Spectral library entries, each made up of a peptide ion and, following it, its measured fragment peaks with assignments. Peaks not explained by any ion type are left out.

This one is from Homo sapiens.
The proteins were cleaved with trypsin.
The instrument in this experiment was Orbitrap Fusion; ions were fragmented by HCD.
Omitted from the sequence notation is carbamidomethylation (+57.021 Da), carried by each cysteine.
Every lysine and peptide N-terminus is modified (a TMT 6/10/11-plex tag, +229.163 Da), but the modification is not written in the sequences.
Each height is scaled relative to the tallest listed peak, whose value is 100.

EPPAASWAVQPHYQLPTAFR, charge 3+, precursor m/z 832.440
(110.071, 8) (imm. H)
(159.092, 52) (imm. W)
(175.119, 8) (y1)
(207.124, 9) (internal PH-CO)
(230.170, 16) (intact tag)
(235.119, 20) (internal PH)
(331.217, 12) (a1)
(359.212, 28) (b1)
(494.268, 14) (y4)
(526.240, 5) (internal QPHY)
(566.798, 17) (y9++)
(591.325, 31) (y5)
(615.324, 25) (y10++)
(624.357, 14) (b4)
(639.326, 7) (internal PHYQL)
(695.393, 25) (b5)
(704.414, 12) (y6)
(764.413, 30) (y13++)
(782.425, 57) (b6)
(896.455, 6) (b14++)
(968.504, 15) (b7)
(995.532, 44) (y8)
(1039.541, 33) (b8)
(1069.053, 14) (y19++)
(1069.555, 21) (y19++ 13C)
(1132.589, 19) (y9)
(1138.609, 25) (b9)
(1229.643, 100) (y10)
(1266.669, 22) (b10)
(1340.676, 10) (y11-NH3)
(1357.701, 18) (y11)
(1456.767, 8) (y12)
Confidence: 99%

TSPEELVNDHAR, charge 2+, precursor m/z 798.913
(110.071, 13) (imm. H)
(175.119, 24) (y1)
(209.103, 3) (internal HA)
(230.170, 26) (intact tag)
(246.156, 5) (y2)
(303.223, 10) (a1)
(331.218, 26) (b1)
(366.188, 7) (y3-NH3)
(383.215, 100) (y3)
(390.255, 8) (a2)
(400.240, 4) (b2-H2O)
(418.250, 33) (b2)
(498.242, 4) (y4)
(595.259, 5) (y5-NH3)
(612.286, 5) (y5)
(644.346, 10) (b4)
(676.339, 7) (b10++)
(711.354, 6) (y6)
(745.395, 5) (a5)
(773.389, 22) (b5)
(789.908, 37) (precursor-H2O++)
(790.405, 67) (precursor-NH3++)
(824.438, 13) (y7)
(858.477, 3) (a6)
(886.472, 18) (b6)
(953.481, 11) (y8)
(985.543, 13) (b7)
(1082.518, 3) (y9)
(1099.586, 8) (b8)
(1162.551, 4) (y10-NH3)
(1179.577, 42) (y10)
(1196.604, 3) (b9-H2O)
(1197.591, 4) (b9-NH3)
(1214.611, 65) (b9)
(1249.584, 4) (y11-NH3)
(1266.607, 28) (y11)
(1351.668, 6) (b10)
(1422.695, 9) (b11)
Confidence: 99%

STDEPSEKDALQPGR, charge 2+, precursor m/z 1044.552
(175.118, 8) (y1)
(230.170, 32) (intact tag)
(289.207, 5) (a1)
(312.166, 13) (y3-NH3)
(317.202, 10) (b1)
(329.193, 28) (y3)
(418.249, 6) (b2)
(457.251, 11) (y4)
(533.277, 77) (b3)
(557.334, 7) (y8++)
(634.326, 8) (a4)
(641.373, 100) (y6)
(662.320, 33) (b4)
(713.896, 30) (y11++)
(724.370, 7) (b9++)
(756.403, 7) (y7)
(759.891, 5) (b10++)
(769.416, 8) (y12-H2O++)
(778.418, 35) (y12++)
(778.920, 39) (y12++ 13C)
(816.433, 8) (b11++)
(880.461, 21) (b12++)
(975.451, 9) (b7)
(1035.548, 53) (precursor-H2O++)
(1036.046, 88) (precursor-NH3++)
(1113.656, 16) (y8)
(1329.729, 5) (y10)
(1332.708, 5) (b8)
(1426.786, 47) (y11)
(1447.733, 65) (b9)
(1518.769, 7) (b10)
(1537.828, 8) (y12-H2O)
(1538.819, 9) (y12-NH3)
(1555.829, 38) (y12)
(1631.863, 9) (b11)
(1670.865, 6) (y13)
(1759.912, 17) (b12)
(1771.898, 7) (y14)
Confidence: 99%

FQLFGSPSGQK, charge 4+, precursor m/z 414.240
(101.071, 4) (imm. Q)
(120.081, 79) (imm. F)
(145.061, 4) (internal GS)
(157.097, 14) (internal SP-CO)
(167.082, 7) (internal SP-H2O)
(185.092, 16) (internal SP)
(205.097, 9) (internal FG)
(224.103, 9) (internal GSP-H2O)
(230.170, 36) (intact tag)
(242.113, 3) (internal GSP)
(244.157, 8) (y2-NH3++)
(272.669, 3) (y3-NH3++)
(292.129, 3) (internal FGS)
(349.243, 9) (a1)
(364.219, 3) (y5-H2O++)
(364.711, 4) (y5-NH3++)
(370.172, 3) (internal PSGQ)
(373.224, 23) (y5++)
(376.276, 96) (y1)
(377.238, 38) (b1)
(477.303, 14) (a2)
(487.308, 15) (y2-NH3)
(504.334, 13) (y2)
(505.297, 100) (b2)
(544.329, 14) (y3-NH3)
(561.356, 31) (y3)
(590.387, 13) (a3)
(601.354, 8) (b3-NH3)
(618.382, 51) (b3)
(630.378, 4) (y4-H2O)
(631.362, 10) (y4-NH3)
(648.388, 39) (y4)
(745.441, 10) (y5)
(765.452, 7) (b4)
(805.445, 3) (b5-NH3)
(822.473, 13) (b5)
(881.507, 5) (a6)
(891.494, 5) (b6-H2O)
(909.505, 10) (b6)
Confidence: 99%